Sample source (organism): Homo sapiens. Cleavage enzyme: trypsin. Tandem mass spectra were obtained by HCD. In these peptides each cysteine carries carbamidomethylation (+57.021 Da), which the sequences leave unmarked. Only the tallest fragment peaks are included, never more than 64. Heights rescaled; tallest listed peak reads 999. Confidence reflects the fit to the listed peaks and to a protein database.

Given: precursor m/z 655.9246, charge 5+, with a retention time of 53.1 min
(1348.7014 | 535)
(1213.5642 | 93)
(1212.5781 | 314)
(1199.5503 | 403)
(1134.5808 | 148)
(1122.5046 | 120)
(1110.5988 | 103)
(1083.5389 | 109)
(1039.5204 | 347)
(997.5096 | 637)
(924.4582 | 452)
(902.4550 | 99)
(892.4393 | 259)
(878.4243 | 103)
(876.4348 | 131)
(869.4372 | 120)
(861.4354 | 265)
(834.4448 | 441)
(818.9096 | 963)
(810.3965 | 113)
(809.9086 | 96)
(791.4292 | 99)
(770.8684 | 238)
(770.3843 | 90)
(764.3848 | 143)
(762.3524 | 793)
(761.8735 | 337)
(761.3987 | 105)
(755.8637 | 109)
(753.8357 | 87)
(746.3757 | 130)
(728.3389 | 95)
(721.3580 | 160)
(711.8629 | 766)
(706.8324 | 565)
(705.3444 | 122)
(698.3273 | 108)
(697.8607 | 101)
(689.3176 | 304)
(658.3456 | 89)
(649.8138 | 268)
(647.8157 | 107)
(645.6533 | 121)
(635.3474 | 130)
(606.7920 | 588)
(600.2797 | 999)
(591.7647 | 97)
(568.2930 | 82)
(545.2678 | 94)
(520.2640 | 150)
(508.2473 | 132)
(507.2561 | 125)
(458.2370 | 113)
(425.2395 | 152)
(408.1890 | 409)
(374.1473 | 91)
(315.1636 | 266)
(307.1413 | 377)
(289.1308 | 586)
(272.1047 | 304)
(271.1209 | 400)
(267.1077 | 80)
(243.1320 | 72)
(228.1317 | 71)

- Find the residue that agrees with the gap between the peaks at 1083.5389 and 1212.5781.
  A gap of 129.0392 fits glutamate (E), residue mass 129.0426.

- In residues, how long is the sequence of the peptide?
  The peptide is 27 residues long.

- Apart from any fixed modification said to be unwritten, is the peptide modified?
  No, none to report.

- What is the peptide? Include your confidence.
  - CKPVNTFVHEPLVDVQNVCFQEKVTCK 99%

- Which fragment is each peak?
  228.1317 [int. VQ], 243.1320 [b4++], 267.1077 [int. HE], 271.1209 [b2-H2O], 272.1047 [b2-NH3], 289.1308 [b2], 307.1413 [y2], 315.1636 [int. VNT], 374.1473 [int. NVC], 408.1890 [y3], 425.2395 [int. PLVD], 507.2561 [y4], 520.2640 [y8++], 591.7647 [y9-NH3++], 600.2797 [y9++], 606.7920 [b10++], 635.3474 [y5], 649.8138 [y10++], 698.3273 [y11-NH3++], 706.8324 [y11++], 711.8629 [b12++], 746.3757 [b19+++], 761.3987 [b13++], 762.3524 [y12-NH3++], 764.3848 [y6], 770.8684 [y12++], 809.9086 [b14-H2O++], 810.3965 [y20+++], 818.9096 [b14++], 892.4393 [y7], 1039.5204 [y8], 1083.5389 [b9], 1199.5503 [y9], 1212.5781 [b10]

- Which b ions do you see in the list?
  b2, b4, b9, b10, b12, b13, b14 and b19.

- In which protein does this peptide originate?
  Ribonuclease pancreatic (RNASE1, P07998), residues 68 to 94.

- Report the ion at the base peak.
  You are looking at y9++ at m/z 600.2797, which corresponds to the last 9 residues (CFQEKVTCK), charge 2+.